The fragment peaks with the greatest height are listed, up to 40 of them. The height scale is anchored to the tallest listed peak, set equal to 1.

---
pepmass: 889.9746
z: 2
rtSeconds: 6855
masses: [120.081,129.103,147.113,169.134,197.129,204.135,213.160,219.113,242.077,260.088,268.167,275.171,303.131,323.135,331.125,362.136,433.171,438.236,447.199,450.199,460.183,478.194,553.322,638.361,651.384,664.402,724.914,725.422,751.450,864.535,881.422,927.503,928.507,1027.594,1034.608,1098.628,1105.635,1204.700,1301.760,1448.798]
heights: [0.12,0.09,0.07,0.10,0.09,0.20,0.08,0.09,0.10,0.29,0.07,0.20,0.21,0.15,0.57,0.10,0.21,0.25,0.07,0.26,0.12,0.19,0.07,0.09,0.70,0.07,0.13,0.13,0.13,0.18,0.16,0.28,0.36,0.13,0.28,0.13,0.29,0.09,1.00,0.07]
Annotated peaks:
* 147.113 = y1+
* 204.135 = y2+
* 275.171 = y3+
* 438.236 = y4+
* 664.402 = y6+
* 1034.608 = y9+
* 1105.635 = y10+
* 553.322 = y10++
* 1204.700 = y11+
* 1301.760 = y12+
* 651.384 = y12++
* 724.914 = y13++
* 260.088 = b3+
* 331.125 = b4+
* 478.194 = b5+
* 129.103 = y1-H2O+
* 242.077 = b3-H2O+
* 460.183 = b5-H2O+
* 303.131 = a4+
* 450.199 = a5+
* 169.134 = int. PV-CO
* 197.129 = int. PV
* 219.113 = int. AF
* 268.167 = int. PVA
* 638.361 = int. PVAGQK(+57.02)
* 120.081 = Imm-F
* 725.422 = y13++ iso1
Suggested sequence: GSDAFPVAGQK(+57.02)LIYAGK
How sure: 70%

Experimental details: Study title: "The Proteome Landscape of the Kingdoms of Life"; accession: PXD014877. The sample: organism: Gallus gallus; fraction: high-pH fraction 7. The sample was digested using trypsin. Mass spectrometer Q Exactive, fragmentation HCD.